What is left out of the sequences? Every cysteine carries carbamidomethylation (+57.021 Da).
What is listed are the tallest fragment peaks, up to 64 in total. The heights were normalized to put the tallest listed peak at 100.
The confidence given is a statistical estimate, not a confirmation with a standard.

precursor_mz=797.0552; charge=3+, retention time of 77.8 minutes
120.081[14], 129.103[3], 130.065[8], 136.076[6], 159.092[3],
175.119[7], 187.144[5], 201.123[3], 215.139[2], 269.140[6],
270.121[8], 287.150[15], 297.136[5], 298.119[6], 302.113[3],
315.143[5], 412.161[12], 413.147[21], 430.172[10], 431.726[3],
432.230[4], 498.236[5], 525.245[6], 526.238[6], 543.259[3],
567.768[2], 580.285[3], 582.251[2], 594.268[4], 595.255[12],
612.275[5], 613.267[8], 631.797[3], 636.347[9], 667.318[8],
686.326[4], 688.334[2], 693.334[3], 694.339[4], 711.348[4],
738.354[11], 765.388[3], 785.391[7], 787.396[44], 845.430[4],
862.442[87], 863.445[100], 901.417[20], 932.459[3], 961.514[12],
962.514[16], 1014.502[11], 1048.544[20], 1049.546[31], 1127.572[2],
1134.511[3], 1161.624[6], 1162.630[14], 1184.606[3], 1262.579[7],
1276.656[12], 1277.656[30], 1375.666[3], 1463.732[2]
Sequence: GGGRDATAVFSDAGLLYASNSGFR
P(correct): 0.99
Mods: none
Chemical formula: C103H157N31O35
Precursor mass error: -0.9 ppm
Bond coverage: 12 of 23
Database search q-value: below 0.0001
Protein's organism: Dicentrarchus labrax
Order taken from the database: G1-A8, S11-D12, N20-F23
Peaks accounted for: 901.42 = y8 | 120.08 = immonium F | 1014.50 = y9 | 738.35 = y7 | 667.32 = y6 | 785.39 = b9 | 175.12 = y1 | 1262.58 = b14 | 136.08 = immonium Y | 686.33 = b8 | 1184.61 = y11 | 1375.67 = b15 | 631.80 = b14(2+) | 1134.51 = b12 | 932.46 = b10 | 580.29 = y5 | 688.33 = b15(2+) | 567.77 = b12(2+)
Probable second peptide in the scan: QWDLSVPEGYQLR [z=2] - 315.14 = b2 | 430.17 = b3 | 543.26 = b4 | 636.35 = y5 | 765.39 = y6 | 862.44 = y7 | 961.51 = y8 | 1048.54 = y9 | 1161.62 = y10 | 1276.66 = y11

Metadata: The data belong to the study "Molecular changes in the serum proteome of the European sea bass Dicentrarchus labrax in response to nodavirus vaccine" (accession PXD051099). This one is from Dicentrarchus labrax. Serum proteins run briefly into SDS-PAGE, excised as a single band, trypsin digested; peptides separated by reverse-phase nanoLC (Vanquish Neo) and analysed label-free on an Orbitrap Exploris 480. Conditions of this sample: material: blood serum. The enzyme used for digestion was trypsin. The mass spectrometer used for acquisition was Orbitrap Exploris 480.